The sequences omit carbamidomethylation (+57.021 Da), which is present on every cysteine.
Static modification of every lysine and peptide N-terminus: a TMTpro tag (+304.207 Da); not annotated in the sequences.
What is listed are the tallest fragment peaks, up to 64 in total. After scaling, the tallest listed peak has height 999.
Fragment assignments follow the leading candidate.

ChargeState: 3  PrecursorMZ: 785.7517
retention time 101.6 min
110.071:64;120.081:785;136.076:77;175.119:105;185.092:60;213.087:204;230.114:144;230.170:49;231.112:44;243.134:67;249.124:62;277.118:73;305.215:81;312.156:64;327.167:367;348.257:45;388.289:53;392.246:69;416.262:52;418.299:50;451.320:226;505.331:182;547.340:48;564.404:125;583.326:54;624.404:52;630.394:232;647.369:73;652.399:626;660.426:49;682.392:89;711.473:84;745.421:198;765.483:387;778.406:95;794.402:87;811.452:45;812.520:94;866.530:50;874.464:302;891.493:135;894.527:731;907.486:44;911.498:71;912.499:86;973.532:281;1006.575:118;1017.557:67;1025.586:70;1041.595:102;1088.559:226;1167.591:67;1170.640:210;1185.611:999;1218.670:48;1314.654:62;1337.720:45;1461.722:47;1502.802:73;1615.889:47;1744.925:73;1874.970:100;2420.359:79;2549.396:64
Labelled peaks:
m/z 175.119: y1
m/z 416.262: y3
m/z 630.394: y5
m/z 745.421: y6
m/z 874.464: y7
m/z 973.532: y8
m/z 1088.559: y9
m/z 1185.611: y10
m/z 1314.654: y11
m/z 1461.722: y12
m/z 392.246: b1
m/z 505.331: b2
m/z 652.399: b3
m/z 765.483: b4
m/z 894.527: b5
m/z 1041.595: b6
m/z 1170.640: b7
m/z 1167.591: y10-H2O
m/z 624.404: a3
m/z 866.530: a5
m/z 185.092: int(PD-CO)
m/z 213.087: int(PD)
m/z 243.134: int(LE)
m/z 249.124: int(EF-CO)
m/z 277.118: int(EF)
m/z 312.156: int(PDV)
m/z 120.081: Imm-F
m/z 305.215: cleaved tag
Best candidate: SLFLEFEPDVEDTLLQR
Conf.: very high
Lower-ranked matches: none close
Molecular formula: C101[13C]7H168N22[15N]2O34
Error: +0.1 ppm
Intensity explained: 67%
Residues the ladder does not order: T13-L14, L15-Q16

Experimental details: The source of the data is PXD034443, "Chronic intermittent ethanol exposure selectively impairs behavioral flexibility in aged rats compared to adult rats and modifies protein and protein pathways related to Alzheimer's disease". In terms of species, the sample is from Rattus norvegicus. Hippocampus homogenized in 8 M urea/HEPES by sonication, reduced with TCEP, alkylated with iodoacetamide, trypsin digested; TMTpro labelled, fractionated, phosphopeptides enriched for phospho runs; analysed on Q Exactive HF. Proteins were subjected to digestion with trypsin. Acquired on Q Exactive HF.